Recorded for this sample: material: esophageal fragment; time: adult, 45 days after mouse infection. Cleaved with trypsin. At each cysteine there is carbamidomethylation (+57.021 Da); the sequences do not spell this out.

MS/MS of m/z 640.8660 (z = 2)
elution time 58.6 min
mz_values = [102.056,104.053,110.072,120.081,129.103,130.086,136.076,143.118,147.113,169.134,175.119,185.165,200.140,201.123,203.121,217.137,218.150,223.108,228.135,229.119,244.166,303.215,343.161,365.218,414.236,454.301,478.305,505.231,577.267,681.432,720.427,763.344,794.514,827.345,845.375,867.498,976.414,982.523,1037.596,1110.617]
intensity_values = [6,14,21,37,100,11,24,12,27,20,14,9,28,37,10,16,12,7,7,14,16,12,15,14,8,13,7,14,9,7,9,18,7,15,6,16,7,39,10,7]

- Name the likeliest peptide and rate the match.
  VAKDFIELFAK
Probability: 99%

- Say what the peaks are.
  102.056 imm. E, 120.081 imm. F, 129.103 y1-H2O, 130.086 y1-NH3, 143.118 a2, 147.113 y1, 200.140 y2-H2O, 201.123 y2-NH3, 218.150 y2, 365.218 y3, 414.236 b4, 478.305 y4, 505.231 int DFIE, 720.427 y6, 867.498 y7, 982.523 y8, 1110.617 y9

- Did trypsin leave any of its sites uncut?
  The number of missed sites is 1: after K3.